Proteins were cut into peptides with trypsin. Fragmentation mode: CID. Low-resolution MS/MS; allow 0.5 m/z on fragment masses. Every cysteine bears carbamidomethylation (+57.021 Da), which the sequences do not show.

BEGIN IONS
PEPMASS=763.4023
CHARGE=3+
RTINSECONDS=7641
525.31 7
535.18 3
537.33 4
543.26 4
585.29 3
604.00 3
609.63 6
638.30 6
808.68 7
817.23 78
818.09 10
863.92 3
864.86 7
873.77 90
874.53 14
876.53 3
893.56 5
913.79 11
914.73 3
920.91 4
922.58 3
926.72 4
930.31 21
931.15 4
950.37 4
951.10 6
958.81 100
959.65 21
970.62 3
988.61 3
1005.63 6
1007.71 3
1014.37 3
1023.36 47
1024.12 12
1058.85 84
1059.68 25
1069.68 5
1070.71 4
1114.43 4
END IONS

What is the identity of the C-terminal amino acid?
That is lysine (K).

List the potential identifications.
ATAEGLILTSYVFNELM[Oxidation]SGKK (very high, 99%)

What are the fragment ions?
525.31 (b6-18), 543.26 (b6), 638.30 (b7-18), 817.23 (y14^2), 873.77 (y15^2), 922.58 (y8), 930.31 (y16^2), 958.81 (y17^2), 1023.36 (y18^2), 1058.85 (y19^2), 1069.68 (y9), 1070.71 (y9 iso1)

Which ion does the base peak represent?
m/z 958.81: y17^2, the last 17 residues (GLILTSYVFNELMSGKK), charge 2+.

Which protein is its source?
Probable cytosol aminopeptidase (pepA, Q6MH10, Bdellovibrio bacteriovorus), residues 128 to 148.

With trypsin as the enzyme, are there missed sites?
The number of missed sites is 1: after K20.

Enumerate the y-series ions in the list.
y8, y9, y14, y15, y16, y17, y18 and y19.